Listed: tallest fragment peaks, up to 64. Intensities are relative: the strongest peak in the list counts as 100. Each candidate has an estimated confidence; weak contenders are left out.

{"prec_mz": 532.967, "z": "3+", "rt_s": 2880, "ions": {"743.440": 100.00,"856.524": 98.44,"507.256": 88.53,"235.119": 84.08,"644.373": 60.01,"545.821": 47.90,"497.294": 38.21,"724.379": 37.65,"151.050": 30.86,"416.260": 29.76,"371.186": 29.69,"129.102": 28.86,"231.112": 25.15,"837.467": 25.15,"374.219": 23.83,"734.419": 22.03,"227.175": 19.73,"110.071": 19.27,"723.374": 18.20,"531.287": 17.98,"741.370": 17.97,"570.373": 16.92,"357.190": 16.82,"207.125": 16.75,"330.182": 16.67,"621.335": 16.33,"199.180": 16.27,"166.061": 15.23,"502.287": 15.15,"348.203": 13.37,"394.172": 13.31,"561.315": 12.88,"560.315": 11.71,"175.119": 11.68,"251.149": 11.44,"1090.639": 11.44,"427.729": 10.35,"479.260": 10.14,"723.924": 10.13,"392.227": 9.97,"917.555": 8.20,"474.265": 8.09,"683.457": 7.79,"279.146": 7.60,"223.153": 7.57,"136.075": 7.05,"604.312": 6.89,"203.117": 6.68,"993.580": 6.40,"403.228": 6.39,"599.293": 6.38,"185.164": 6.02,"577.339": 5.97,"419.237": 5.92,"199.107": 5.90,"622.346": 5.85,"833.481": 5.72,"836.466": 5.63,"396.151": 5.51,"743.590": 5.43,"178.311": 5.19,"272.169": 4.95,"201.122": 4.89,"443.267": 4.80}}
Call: none found
Measured neutral mass: 1595.879 Da

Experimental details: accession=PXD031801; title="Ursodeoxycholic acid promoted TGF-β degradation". The material is from Mus musculus. Protein cleavage by trypsin. Instrument: Orbitrap Fusion Lumos (fragmentation by HCD).